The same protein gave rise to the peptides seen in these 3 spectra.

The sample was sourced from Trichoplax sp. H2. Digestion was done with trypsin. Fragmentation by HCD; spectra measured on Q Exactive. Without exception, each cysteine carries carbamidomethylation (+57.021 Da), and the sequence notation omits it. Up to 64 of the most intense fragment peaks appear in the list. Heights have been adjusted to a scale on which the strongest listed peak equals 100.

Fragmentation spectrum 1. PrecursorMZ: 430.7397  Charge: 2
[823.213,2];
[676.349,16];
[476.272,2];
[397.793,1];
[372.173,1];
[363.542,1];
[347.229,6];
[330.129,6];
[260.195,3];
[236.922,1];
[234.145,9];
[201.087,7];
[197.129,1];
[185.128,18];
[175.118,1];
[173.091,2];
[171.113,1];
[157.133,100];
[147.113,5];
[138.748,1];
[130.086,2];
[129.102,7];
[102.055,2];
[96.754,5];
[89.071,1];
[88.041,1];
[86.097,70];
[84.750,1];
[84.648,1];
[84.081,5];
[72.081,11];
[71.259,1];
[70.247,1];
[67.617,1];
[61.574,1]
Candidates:
* AIAEELSK (prob. 98%)
Marked peaks:
mz,ion
157.133,a2
86.097,L/I immonium
185.128,b2
676.349,y6
234.145,y2
129.102,y1-H2O
201.087,int(AE)
330.129,int(AEE)
347.229,y3
147.113,y1
84.081,K-NH3 immonium
476.272,y4
102.055,E immonium
173.091,int(AE-CO)
130.086,y1-NH3
372.173,int(EEL)

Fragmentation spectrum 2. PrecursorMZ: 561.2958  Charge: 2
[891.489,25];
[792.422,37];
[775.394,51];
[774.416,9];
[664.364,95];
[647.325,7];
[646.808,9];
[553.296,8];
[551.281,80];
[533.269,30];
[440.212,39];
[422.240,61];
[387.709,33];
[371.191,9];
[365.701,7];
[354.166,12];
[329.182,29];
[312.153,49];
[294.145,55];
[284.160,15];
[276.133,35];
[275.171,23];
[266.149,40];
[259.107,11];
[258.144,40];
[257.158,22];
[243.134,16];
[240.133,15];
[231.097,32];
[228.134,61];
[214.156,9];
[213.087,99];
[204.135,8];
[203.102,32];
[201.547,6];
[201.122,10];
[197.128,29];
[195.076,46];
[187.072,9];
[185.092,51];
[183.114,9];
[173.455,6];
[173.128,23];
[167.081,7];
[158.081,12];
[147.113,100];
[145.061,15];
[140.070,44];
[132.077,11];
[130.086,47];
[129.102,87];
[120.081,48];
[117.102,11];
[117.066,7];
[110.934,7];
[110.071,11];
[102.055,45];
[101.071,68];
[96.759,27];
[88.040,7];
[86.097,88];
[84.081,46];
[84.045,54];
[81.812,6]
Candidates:
* ETVQIEFQK (prob. 99%)
Marked peaks:
mz,ion
147.113,y1
213.087,b2-H2O
664.364,y5
86.097,L/I immonium
129.102,y1-H2O
551.281,y4
101.071,Q immonium
422.240,y3
228.134,int(VQ)
84.045,E-H2O immonium
775.394,y6-NH3
312.153,b3-H2O
120.081,F immonium
130.086,y1-NH3
84.081,K-NH3 immonium
102.055,a1
258.144,y2-NH3
440.212,b4-H2O
792.422,y6
276.133,int(FQ)
387.709,y6-H2O++
203.102,a2
231.097,b2
533.269,y4-H2O
329.182,int(TVQ)
891.489,y7
173.128,int(TV-CO)
275.171,y2
257.158,y2-H2O
243.134,int(IE)
201.122,int(TV)
371.191,int(QIE)
183.114,int(TV-H2O)
774.416,y6-H2O
553.296,b5-H2O

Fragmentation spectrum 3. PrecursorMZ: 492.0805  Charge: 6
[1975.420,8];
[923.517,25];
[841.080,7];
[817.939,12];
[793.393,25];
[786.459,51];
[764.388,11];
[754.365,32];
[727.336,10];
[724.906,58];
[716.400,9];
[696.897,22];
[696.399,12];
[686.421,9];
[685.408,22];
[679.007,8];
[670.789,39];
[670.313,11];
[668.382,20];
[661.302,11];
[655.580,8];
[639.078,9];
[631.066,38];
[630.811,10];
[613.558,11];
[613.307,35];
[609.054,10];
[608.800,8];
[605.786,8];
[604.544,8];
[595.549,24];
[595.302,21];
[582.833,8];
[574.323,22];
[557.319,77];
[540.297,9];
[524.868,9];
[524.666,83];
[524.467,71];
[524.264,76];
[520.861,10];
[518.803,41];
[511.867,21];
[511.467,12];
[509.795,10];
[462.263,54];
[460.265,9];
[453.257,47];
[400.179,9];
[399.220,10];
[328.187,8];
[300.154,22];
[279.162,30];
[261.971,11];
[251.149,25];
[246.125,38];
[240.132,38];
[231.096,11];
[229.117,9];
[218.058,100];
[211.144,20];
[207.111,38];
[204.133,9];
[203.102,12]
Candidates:
* GCLPAASEKHDM(ox)WGGGLQLHTKPWVR (prob. 99%)
Marked peaks:
mz,ion
218.058,b2
557.319,y4
724.906,y13++
462.263,y7++
786.459,y6
453.257,y7-H2O++
518.803,y8++
240.132,int(PAA)
279.162,y4++
923.517,y7
793.393,y20+++
251.149,int(LH)
685.408,y5
574.323,y9-NH3++
211.144,int(LP)
668.382,y5-NH3
696.399,y12++
817.939,y14++
764.388,y19+++
509.795,y8-H2O++
460.265,y3
716.400,y13-NH3++
582.833,y9++

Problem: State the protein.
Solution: Hcy-binding domain-containing protein (TRIADDRAFT_63716, B3RR62, Trichoplax adhaerens).

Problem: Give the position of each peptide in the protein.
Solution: ETVQIEFQK (175-183), AIAEELSK (349-356), GCLPAASEKHDMWGGGLQLHTKPWVR (359-384).

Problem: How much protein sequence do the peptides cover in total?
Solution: 10% of the protein: 43 of 441 residues.